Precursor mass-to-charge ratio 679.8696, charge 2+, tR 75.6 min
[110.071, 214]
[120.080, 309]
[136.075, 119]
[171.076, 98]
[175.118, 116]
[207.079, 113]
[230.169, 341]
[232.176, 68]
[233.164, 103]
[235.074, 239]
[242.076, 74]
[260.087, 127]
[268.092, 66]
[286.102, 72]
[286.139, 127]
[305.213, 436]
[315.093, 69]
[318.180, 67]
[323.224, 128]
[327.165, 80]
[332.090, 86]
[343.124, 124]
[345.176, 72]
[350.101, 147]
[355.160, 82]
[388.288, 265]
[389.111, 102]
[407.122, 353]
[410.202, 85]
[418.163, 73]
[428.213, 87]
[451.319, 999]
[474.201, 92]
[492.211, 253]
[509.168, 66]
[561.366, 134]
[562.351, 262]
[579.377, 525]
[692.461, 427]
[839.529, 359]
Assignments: 451.32 y1, 579.38 y2, 692.46 y3, 839.53 y4, 235.07 b2, 350.10 b3, 407.12 b4, 561.37 y2-H2O, 562.35 y2-NH3, 171.08 b2-CH4SO, 286.10 b3-CH4SO, 332.09 b3-H2O, 343.12 b4-CH4SO, 389.11 b4-H2O, 207.08 a2, 242.08 int(SDG-H2O), 260.09 int(SDG), 286.14 int(DGL), 318.18 int(GLF), 120.08 imm. F, 305.21 cleaved tag
ID: M[Oxidation]SDGLFLQK[TMTpro], confident
Mods: oxidation on M1 and a TMTpro tag on K9; Theoretical neutral mass: 1357.7236 Da; Error: +0.7 ppm; Bond coverage: 7 of 8; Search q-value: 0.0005; Measured neutral mass: 1357.725 Da; Residues whose order the peaks leave open: M1-S2

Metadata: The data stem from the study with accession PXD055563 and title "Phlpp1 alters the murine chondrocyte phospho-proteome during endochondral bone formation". In terms of species, the sample is from Mus musculus. Conditions of this sample: material: chondrocytes; extract: total protein (unenriched); fraction: 12. Peptides were generated by digestion with trypsin. MS used: Orbitrap Fusion Lumos.